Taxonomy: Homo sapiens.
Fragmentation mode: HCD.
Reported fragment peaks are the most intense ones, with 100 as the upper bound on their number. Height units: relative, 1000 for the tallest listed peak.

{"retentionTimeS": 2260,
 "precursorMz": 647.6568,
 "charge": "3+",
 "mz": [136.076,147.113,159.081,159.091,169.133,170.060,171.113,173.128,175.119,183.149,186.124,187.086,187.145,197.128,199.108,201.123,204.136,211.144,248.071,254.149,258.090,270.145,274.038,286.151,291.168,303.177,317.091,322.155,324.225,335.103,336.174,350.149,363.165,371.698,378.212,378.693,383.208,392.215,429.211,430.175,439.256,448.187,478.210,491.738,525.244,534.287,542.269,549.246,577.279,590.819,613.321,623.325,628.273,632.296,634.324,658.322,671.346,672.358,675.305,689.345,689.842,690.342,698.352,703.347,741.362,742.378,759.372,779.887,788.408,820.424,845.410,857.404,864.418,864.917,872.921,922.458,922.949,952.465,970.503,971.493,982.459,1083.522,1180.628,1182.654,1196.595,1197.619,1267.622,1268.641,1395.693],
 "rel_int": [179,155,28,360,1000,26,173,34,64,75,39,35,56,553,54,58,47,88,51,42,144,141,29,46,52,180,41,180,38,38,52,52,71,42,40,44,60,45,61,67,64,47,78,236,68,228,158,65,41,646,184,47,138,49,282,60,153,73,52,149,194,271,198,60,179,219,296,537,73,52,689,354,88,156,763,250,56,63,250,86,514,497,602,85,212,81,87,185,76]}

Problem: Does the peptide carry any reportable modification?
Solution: No, none to report.

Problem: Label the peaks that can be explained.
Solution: 136.076 immonium Y, 159.091 immonium W, 169.133 a2, 171.113 internal GL, 175.119 y1, 197.128 b2, 286.151 y2-17, 303.177 y2, 322.155 internal WY-28, 350.149 internal WY, 363.165 internal YQA, 383.208 b3, 478.210 internal WYQ, 491.738 y8^2, 542.269 y9^2, 549.246 internal WYQA, 577.279 internal VWYQ, 634.324 y11^2, 675.305 y5, 689.345 y12-18^2, 689.842 y12-17^2, 690.342 y12-17^2 iso1, 698.352 y12^2, 779.887 y13^2, 845.410 y7, 864.418 y14-17^2, 864.917 y14-17^2 iso1, 872.921 y14^2, 922.458 y15^2, 982.459 y8, 1083.522 y9, 1196.595 y10, 1267.622 y11, 1395.693 y12

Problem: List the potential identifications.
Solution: PVWYQALTHGLNEEQR
Match probability: 0.99